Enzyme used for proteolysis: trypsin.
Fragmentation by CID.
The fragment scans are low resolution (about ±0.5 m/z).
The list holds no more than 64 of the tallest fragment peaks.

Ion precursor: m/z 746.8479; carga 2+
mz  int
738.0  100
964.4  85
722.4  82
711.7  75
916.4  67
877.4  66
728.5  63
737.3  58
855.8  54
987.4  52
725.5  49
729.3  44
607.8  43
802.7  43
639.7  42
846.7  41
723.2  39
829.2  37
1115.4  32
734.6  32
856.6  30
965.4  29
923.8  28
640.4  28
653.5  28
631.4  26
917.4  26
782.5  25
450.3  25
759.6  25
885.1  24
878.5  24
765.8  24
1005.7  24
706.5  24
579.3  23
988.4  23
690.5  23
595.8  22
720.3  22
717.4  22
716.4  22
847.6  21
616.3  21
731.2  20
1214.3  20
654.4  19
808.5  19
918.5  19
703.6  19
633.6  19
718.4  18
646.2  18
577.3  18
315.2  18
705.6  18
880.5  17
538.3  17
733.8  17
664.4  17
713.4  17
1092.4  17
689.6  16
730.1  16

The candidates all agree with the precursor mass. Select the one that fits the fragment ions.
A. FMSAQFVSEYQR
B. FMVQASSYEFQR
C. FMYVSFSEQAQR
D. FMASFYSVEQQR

Option B: FMVQASSYEFQR.

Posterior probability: 0.99
Explained peaks: 450.3 = y3, 579.3 = y4, 829.2 = y6, 916.4 = y7, 987.4 = y8, 1115.4 = y9, 607.8 = y10++, 577.3 = b5, 646.2 = b6-H2O, 664.4 = b6 or y11-H2O++, 738.0 = parent-H2O++, 917.4 = y7 isotope, 988.4 = y8 isotope